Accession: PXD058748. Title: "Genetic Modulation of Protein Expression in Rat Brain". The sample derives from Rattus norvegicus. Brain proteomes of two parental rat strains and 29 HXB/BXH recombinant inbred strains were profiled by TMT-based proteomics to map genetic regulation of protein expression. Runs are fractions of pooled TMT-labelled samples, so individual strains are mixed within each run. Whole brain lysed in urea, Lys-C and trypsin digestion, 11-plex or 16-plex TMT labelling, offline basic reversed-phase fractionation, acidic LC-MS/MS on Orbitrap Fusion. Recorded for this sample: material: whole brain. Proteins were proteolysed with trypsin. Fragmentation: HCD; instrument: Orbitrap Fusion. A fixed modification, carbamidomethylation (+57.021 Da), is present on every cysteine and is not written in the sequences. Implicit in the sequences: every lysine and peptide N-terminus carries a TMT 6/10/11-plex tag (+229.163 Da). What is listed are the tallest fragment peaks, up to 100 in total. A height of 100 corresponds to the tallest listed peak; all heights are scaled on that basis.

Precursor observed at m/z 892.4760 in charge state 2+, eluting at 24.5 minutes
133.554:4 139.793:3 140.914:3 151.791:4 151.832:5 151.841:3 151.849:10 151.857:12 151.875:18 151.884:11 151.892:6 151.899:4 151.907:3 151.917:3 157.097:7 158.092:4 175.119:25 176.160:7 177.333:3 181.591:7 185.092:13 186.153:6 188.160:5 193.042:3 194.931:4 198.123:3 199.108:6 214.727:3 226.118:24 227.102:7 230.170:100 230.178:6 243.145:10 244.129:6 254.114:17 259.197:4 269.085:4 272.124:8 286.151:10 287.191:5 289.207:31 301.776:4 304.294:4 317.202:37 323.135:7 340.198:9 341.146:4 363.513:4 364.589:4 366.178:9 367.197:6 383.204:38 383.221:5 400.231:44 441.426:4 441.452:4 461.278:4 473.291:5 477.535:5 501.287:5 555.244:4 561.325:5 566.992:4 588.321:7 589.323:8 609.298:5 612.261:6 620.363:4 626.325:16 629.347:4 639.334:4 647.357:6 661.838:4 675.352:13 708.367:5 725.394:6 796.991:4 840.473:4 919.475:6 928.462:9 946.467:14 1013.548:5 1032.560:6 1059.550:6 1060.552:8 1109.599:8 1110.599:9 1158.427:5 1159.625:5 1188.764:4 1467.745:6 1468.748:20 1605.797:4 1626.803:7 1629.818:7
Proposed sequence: SPSSSPSSIVPEPQR 99%
Precursor mass error: +3.3 ppm; Matched intensity: 52%; Bonds covered: 9 of 14; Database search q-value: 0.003; From protein: Rho family-interacting cell polarization regulator 1 (Ripor1, Q4FZU8); Protein's organism: Rattus norvegicus
Labelled peaks:
m/z 230.170: whole tag
m/z 400.231: y3
m/z 383.204: y3-NH3
m/z 317.202: b1
m/z 289.207: a1
m/z 175.119: y1
m/z 254.114: internal-PSS-H2O
m/z 626.325: y5
m/z 946.467: b8
m/z 675.352: b5
m/z 286.151: y2-NH3
m/z 928.462: b8-H2O
m/z 1110.599: y10 13C
m/z 272.124: internal-PSS
m/z 1060.552: b9 13C
m/z 1109.599: y10
m/z 588.321: b4
m/z 1059.550: b9
m/z 725.394: y6
m/z 1467.745: y14
m/z 647.357: a5
m/z 501.287: b3
m/z 473.291: a3
m/z 609.298: y5-NH3
m/z 708.367: y6-NH3
m/z 158.092: y1-NH3